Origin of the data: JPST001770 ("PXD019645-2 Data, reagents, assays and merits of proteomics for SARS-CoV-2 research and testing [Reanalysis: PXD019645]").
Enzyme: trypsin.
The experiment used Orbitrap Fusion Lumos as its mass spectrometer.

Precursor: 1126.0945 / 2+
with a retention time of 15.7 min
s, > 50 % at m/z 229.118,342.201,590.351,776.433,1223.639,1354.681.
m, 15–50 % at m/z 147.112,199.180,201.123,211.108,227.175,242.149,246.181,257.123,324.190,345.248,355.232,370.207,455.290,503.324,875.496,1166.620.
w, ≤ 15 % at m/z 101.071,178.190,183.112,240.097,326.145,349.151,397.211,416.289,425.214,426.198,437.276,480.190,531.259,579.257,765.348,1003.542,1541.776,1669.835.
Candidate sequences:
  EVLLQQSVMGYQVWSSAVVK [0.99]
Modified residues: none; Chemical formula: C102H163N25O30S; Calculated monoisotopic mass: 2250.1718 Da; Mass error: +1.2 ppm; Intensity explained: 86%; Backbone bonds with an ion: 14 of 19; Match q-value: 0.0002; Neutral mass: 2250.174 Da
Identified fragments: 101.071 is immonium Q | 147.112 is y1 | 199.180 is int. LL-CO | 201.123 is a2 | 211.108 is b2-H2O | 227.175 is int. LL | 229.118 is b2 | 242.149 is int. LQ | 246.181 is y2 | 257.123 is int. QQ | 324.190 is b3-H2O | 342.201 is b3 | 345.248 is y3 | 349.151 is int. GYQ | 355.232 is int. LLQ | 370.207 is int. LQQ | 416.289 is y4 | 437.276 is b4-H2O | 455.290 is b4 | 480.190 is int. MGYQ | 503.324 is y5 | 590.351 is y6 | 776.433 is y7 | 875.496 is y8 | 1166.620 is y10 | 1223.639 is y11 | 1354.681 is y12